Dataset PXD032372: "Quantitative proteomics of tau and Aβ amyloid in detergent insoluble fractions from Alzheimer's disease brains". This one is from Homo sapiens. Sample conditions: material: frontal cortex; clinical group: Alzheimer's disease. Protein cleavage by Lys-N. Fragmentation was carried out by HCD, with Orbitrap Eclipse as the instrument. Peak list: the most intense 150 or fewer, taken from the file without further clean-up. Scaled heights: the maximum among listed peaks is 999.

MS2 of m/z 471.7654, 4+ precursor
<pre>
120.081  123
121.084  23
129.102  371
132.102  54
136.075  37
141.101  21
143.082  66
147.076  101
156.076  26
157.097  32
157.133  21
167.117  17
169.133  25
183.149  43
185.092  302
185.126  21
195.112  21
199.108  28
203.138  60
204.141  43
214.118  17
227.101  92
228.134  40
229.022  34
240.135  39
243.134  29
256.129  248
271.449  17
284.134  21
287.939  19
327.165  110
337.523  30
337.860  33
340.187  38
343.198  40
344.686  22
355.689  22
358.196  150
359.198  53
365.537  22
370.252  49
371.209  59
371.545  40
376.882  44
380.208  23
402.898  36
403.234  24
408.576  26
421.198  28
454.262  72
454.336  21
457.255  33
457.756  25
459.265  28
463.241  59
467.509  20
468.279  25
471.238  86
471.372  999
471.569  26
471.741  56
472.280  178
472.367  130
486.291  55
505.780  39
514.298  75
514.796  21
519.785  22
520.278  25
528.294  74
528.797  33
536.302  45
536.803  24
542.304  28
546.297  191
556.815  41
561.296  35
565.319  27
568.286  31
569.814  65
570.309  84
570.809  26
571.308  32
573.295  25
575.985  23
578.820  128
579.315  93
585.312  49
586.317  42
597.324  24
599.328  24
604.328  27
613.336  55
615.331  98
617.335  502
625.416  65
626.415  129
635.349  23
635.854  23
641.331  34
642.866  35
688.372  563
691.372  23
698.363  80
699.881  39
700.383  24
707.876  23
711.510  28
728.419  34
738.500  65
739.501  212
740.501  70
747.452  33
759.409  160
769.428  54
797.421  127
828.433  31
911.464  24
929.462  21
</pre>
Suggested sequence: KVDKEGRELTLEKPEL [almost certain, 99%]
Mods: none
Molecular formula: C82H142N22O28
Precursor mass error: -2.1 ppm
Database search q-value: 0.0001
Observed mass: 1883.032 Da
Order taken from the database: K1-D3, K4-E5, G6-R7, E8-L9, P14-E15
Labelled peaks: 132.102 = y(1) +L | 358.196 = y(3) +PE | 486.291 = y(4) +K | 615.331 = y(5) +E | 728.419 = y(6) +L | 536.302 = y(9)^2+ +ELT | 642.866 = y(11)^2+ +GR | 343.198 = b(3) +KVD | 528.294 = b(9)^2+ | 578.820 = b(10)^2+ +T | 699.881 = b(12)^2+ +LE | 243.134 = y(2)-H2O | 340.187 = y(3)-H2O | 468.279 = y(4)-H2O | 597.324 = y(5)-H2O | 454.262 = b(4)-NH3 | 463.241 = b(8)-NH3^2+ | 519.785 = b(9)-NH3^2+ | 569.814 = b(10)-H2O^2+ | 570.309 = b(10)-NH3^2+ | 691.372 = b(12)-NH3^2+ | 467.509 = prec-NH3^4+ | 359.198 = y(3) M+1 | 528.797 = b(9)^2+ M+1 | 536.803 = y(9)^2+ M+1 | 570.809 = b(10)-NH3^2+ M+1 | 571.308 = b(10)-NH3^2+ M+2 | 700.383 = b(12)^2+ M+1